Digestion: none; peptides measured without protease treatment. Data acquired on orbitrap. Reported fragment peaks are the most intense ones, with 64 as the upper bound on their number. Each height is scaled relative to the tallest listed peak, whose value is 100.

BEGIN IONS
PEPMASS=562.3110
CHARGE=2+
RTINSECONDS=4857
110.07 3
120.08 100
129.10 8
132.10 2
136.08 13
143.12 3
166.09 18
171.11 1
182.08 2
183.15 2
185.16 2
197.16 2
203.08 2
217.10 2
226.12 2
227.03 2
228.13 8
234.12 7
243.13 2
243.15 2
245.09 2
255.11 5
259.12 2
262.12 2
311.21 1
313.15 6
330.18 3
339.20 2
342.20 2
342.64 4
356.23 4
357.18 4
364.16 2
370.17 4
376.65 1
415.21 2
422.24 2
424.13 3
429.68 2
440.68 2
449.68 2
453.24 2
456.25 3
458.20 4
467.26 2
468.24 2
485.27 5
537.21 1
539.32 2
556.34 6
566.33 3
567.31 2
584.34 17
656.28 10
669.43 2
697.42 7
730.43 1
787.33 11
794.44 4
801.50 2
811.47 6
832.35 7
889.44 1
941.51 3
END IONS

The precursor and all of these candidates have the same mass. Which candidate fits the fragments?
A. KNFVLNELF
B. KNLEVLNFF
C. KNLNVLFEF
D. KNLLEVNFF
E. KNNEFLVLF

Option B. Series b and y, matched ions: 2 for A, 8 for B, 3 for C, 6 for D and 2 for E.

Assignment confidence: 0.99
Peak annotations:
120.08,immonium F
166.09,y1
226.12,b2-NH3
228.13,int NL
234.12,int NF-CO
243.13,int LE
243.15,b2
262.12,int NF
313.15,y2
339.20,b3-NH3
342.20,int LEV
356.23,b3
357.18,int NLE
456.25,int NLEV
467.26,b4-H2O
468.24,b4-NH3
485.27,b4
556.34,a5
566.33,b5-H2O
567.31,b5-NH3
584.34,b5
669.43,a6
697.42,b6
794.44,b7-NH3
811.47,b7
941.51,b8-NH3